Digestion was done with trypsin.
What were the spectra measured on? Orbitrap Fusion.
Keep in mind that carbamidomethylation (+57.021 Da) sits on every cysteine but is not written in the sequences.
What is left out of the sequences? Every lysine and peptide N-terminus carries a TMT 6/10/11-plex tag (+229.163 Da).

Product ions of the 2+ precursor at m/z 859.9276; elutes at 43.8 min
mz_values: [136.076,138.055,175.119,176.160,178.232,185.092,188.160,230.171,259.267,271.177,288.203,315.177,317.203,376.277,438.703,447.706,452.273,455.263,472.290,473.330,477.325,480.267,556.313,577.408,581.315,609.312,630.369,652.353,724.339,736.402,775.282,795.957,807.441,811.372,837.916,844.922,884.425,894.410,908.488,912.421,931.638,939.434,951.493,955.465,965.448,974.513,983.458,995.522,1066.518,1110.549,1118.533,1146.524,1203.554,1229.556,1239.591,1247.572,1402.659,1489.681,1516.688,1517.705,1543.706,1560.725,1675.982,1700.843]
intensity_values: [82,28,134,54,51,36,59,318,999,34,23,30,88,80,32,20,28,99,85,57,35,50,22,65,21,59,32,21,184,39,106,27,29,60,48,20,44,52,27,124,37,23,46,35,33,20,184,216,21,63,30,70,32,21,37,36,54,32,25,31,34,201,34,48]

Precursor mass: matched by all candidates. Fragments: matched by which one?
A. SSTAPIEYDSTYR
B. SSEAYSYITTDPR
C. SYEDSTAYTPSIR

C, namely SYEDSTAYTPSIR.

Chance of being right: 0.99
Interpreted peaks: 136.076 imm(Y); 175.119 y1+; 185.092 internal-PS; 230.171 whole tag; 271.177 y2-NH3+; 288.203 y2+; 317.203 b1+; 452.273 a2+; 455.263 y4-NH3+; 472.290 y4+; 480.267 b2+; 556.313 y5-NH3+; 581.315 a3+; 609.312 b3+; 724.339 b4+; 736.402 y6+; 807.441 y7+; 811.372 b5+; 884.425 a6+; 894.410 b6-H2O+; 908.488 y8+; 912.421 b6+; 955.465 a7+; 965.448 b7-H2O+; 983.458 b7+; 995.522 y9+; 1110.549 y10+; 1118.533 a8+; 1146.524 b8+; 1229.556 b9-H2O+; 1239.591 y11+; 1247.572 b9+; 1402.659 y12+